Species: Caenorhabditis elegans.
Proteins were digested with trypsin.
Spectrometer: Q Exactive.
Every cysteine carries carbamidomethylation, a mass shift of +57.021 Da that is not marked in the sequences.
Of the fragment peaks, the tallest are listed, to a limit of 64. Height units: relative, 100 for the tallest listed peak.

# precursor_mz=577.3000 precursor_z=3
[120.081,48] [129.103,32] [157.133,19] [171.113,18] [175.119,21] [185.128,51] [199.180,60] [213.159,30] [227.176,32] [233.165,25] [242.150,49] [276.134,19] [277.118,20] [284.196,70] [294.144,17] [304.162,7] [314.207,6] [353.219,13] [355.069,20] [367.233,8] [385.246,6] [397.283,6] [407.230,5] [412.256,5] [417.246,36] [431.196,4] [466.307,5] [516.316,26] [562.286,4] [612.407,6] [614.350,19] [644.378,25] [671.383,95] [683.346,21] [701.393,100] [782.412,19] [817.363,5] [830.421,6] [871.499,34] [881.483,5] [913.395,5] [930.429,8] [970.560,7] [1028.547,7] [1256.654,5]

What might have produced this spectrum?
1) IISMQEGGNVGQVLER (99%)

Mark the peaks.
m/z 175.12: y1
m/z 199.18: a2
m/z 227.18: b2
m/z 304.16: y2
m/z 314.21: b3
m/z 417.25: y3
m/z 516.32: y4
m/z 644.38: y5
m/z 701.39: y6
m/z 930.43: b9
m/z 1028.55: y10
Probably mixed in: KVIISAPSADAPMFVVGVNHEK (4+), giving b6 612.41, y6 683.35, y7 782.41, y8 881.48, y11 1256.65